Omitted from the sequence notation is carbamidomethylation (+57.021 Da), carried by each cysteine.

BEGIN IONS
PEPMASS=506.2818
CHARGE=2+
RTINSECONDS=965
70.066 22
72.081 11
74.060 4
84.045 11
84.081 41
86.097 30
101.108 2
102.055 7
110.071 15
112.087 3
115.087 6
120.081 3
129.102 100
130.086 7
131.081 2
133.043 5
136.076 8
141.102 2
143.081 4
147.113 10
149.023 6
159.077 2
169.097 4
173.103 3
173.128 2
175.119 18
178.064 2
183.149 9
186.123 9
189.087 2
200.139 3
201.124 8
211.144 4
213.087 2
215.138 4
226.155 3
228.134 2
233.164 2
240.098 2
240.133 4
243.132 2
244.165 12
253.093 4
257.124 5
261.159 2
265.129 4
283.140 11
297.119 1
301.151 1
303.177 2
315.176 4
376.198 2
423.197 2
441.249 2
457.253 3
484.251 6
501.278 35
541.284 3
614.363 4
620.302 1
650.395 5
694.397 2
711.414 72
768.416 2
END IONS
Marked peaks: 175.119 -> y1; 501.278 -> y5; 614.363 -> y6; 711.414 -> y7; 301.151 -> b3; 315.176 -> y3-H2O; 484.251 -> y5-NH3; 283.140 -> b3-H2O; 240.133 -> internal PAA; 70.066 -> imm P; 84.081 -> imm K-NH3; 86.097 -> imm L/I; 101.108 -> imm K; 112.087 -> imm R-NH3
Suggested sequence: N[Deamidated]GKPLPAASR [moderate, 65%]
Neutral mass: 1010.549 Da

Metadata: Sample origin: Schistosoma mansoni. Sample details: material: male head; time: adult, 45 days after mouse infection; sex: male. Protein digestion was performed with trypsin.